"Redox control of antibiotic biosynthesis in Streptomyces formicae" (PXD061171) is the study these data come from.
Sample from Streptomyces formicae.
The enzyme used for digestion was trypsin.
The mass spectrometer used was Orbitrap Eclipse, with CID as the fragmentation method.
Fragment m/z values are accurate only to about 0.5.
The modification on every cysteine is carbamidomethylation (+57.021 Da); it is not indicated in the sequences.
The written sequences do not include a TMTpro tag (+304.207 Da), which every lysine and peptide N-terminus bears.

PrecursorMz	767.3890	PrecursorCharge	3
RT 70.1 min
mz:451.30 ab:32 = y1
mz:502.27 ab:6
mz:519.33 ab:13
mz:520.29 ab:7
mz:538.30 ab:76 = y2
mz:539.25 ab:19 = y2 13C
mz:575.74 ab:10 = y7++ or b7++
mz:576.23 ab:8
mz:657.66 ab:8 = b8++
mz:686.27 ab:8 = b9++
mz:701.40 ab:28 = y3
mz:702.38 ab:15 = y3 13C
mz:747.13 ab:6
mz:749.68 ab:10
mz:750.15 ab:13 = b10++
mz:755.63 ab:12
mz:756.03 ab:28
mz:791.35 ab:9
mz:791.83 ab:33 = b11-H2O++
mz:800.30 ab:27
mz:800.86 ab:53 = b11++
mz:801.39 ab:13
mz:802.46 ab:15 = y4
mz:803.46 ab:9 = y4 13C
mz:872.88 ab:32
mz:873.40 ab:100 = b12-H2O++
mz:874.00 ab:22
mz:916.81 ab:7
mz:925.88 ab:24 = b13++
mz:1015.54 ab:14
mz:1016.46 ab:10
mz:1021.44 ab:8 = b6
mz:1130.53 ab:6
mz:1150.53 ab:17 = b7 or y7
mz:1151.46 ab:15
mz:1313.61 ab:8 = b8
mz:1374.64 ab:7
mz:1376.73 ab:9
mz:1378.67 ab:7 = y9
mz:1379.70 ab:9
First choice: WAACEVEYGQTYSK (secure)
Precursor error: +0.5 ppm | Intensity explained: 64% | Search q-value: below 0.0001 | Species: Streptomyces formicae | Order not fixed by the main ion series: W1-E5, E7-Y8